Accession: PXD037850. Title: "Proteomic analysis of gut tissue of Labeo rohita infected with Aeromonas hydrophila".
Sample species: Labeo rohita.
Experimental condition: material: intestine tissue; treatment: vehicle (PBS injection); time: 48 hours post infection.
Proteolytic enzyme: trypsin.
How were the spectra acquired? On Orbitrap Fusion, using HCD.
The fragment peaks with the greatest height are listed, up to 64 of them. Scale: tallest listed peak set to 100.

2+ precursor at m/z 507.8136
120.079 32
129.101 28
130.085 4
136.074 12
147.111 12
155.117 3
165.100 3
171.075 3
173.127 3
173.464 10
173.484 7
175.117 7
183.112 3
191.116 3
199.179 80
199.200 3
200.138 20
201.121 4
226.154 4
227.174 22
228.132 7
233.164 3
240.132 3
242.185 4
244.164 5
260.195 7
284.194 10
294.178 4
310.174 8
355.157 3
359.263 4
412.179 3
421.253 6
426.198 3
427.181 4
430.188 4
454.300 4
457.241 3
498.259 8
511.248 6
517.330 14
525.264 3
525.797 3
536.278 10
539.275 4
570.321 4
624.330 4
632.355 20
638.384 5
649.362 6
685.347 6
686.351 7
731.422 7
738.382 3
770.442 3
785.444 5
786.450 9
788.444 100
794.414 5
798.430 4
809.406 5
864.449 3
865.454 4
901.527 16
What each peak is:
mz,ion
147.11,y(1)
260.20,y(2)
359.26,y(3)
517.33,y(5)
632.36,y(6)
731.42,y(7)
788.44,y(8)
901.53,y(9)
227.17,b(2)
284.19,b(3)
129.10,y(1)-H2O
130.09,y(1)-NH3
242.19,y(2)-H2O
199.18,a(2)
173.13,int(TV-CO)
183.11,int(TV-H2O)
201.12,int(TV)
Proposed sequence: LLGVDGTVLK (prob. 0.99)
Modifications: none; Elemental formula: C46H83N11O14; Theoretical neutral mass: 1013.6121 Da; Precursor error: +0.5 ppm; Matched intensity: 55%; Bonds covered: 8 of 9; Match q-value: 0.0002; Measured neutral mass: 1013.613 Da